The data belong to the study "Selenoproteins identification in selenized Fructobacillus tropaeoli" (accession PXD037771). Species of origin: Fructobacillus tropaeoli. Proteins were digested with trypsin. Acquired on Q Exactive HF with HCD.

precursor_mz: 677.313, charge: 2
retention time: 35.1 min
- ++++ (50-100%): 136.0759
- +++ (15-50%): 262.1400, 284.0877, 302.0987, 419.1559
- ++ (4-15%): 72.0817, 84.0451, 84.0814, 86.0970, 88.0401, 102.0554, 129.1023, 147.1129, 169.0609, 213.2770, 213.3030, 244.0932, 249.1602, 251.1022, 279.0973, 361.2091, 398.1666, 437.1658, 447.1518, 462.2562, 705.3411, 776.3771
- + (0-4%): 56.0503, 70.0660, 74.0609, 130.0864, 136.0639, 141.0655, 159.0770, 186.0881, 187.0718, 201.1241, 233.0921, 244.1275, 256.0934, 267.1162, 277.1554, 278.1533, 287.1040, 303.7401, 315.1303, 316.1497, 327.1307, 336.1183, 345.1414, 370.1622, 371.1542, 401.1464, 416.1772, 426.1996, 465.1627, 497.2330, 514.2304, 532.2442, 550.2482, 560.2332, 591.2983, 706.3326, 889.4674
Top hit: EGDYLANETVDK 99%
Mods: none
Theoretical neutral mass: 1352.6096 Da
Bond coverage: 10 of 11
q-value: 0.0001
Source protein: Glucokinase (FTRO_0030260, A0A3F3H0D9)
Residues: 232-243
Protein's organism: Fructobacillus tropaeoli
Observed mass: 1352.611 Da
Stretches of unproven order: E1-G2
Assignments: {"136.08": "Imm-Y", "284.09": "b3-H2O", "302.10": "b3", "262.14": "y2", "86.10": "Imm-L/I", "776.38": "y7", "88.04": "Imm-D", "447.15": "b4-H2O", "462.26": "y4", "251.10": "internal DY-CO", "147.11": "y1", "361.21": "y3", "169.06": "b2-H2O", "102.06": "a1", "437.17": "a4", "705.34": "y6", "129.10": "y1-H2O", "249.16": "internal YL-CO", "84.05": "Imm-E-H2O", "244.09": "internal NE", "72.08": "Imm-V", "279.10": "internal DY", "84.08": "Imm-K-NH3", "416.18": "internal ANET", "187.07": "b2", "327.13": "internal NET-H2O", "336.12": "internal GDY", "277.16": "internal YL", "591.30": "y5", "130.09": "y1-NH3", "560.23": "b5-H2O", "315.13": "internal ANE", "186.09": "internal AN", "345.14": "internal NET", "465.16": "b4", "159.08": "a2", "244.13": "y2-H2O", "201.12": "internal TV", "889.47": "y8", "74.06": "Imm-T", "316.15": "internal TVD"}